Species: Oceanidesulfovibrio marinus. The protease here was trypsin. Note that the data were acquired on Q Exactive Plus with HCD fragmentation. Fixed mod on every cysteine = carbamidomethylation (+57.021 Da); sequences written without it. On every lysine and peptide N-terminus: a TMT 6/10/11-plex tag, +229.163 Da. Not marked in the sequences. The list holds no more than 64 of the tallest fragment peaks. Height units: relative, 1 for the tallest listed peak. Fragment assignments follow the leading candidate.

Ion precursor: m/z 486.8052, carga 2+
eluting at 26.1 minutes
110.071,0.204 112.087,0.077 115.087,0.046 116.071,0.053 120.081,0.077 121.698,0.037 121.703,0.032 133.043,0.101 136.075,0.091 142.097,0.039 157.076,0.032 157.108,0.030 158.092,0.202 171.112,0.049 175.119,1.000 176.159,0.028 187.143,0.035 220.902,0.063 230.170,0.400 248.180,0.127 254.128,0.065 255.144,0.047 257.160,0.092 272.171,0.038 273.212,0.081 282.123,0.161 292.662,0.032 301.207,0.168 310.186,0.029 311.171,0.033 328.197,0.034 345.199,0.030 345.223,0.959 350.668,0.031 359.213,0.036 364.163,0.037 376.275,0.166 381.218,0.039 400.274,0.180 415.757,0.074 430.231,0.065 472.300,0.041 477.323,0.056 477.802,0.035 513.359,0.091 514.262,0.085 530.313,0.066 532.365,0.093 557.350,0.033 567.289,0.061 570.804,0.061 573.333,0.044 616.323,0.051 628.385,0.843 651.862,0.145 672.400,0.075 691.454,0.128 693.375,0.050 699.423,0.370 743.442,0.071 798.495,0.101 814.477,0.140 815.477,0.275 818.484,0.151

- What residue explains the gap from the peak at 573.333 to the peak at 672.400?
  Taking the difference yields 99.067, in agreement with valine (V), residue mass 99.068.

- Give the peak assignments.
  - 175.119: y1
- 345.223: y3
- 628.385: b4
- 230.170: whole tag
- 699.423: b5
- 158.092: y1-NH3
- 400.274: b2
- 301.207: b1
- 798.495: b6
- 257.160: y2-NH3
- 513.359: b3
- 273.212: a1
- 112.087: imm. R-NH3
- 672.400: y6
- 171.112: internal AV
- 573.333: y5
- 477.802: precursor-H2O++
- 328.197: y3-NH3
- 157.108: y1-H2O

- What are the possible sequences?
  AVLDAVR
Conf.: 99%